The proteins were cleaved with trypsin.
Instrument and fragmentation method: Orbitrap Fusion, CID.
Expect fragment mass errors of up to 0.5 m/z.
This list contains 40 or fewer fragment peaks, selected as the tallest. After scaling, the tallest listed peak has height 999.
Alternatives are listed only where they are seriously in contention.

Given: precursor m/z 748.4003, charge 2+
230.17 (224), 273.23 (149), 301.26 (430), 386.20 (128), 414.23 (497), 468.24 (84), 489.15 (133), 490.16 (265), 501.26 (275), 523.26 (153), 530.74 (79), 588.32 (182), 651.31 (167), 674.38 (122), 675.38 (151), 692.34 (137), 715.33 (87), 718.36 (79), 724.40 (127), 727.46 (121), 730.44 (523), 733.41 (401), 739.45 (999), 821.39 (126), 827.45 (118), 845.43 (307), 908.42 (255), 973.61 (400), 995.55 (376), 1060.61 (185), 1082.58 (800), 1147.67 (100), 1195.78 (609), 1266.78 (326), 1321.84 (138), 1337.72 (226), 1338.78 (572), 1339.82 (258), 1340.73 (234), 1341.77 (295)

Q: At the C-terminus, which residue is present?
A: That is arginine (R).

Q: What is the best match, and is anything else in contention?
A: [TMT6plex]-ALSSSK[Acetyl]QSSSSR (99%)

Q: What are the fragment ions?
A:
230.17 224 ?
273.23 149 a1
301.26 430 b1
386.20 128 a2
414.23 497 b2
468.24 84 ?
489.15 133 ?
490.16 265 ?
501.26 275 b3
523.26 153 y5
530.74 79 b8^2
588.32 182 b4
651.31 167 y6
674.38 122 ?
675.38 151 b5
692.34 137 ?
715.33 87 ?
718.36 79 ?
724.40 127 ?
727.46 121 ?
730.44 523 ?
733.41 401 ?
739.45 999 prec-H2O^2
821.39 126 y7
827.45 118 b6-H2O
845.43 307 b6
908.42 255 y8
973.61 400 b7
995.55 376 y9
1060.61 185 b8
1082.58 800 y10
1147.67 100 b9
1195.78 609 y11
1266.78 326 ?
1321.84 138 b11
1337.72 226 ?
1338.78 572 ?
1339.82 258 ?
1340.73 234 ?
1341.77 295 ?

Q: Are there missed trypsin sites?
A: No site was missed.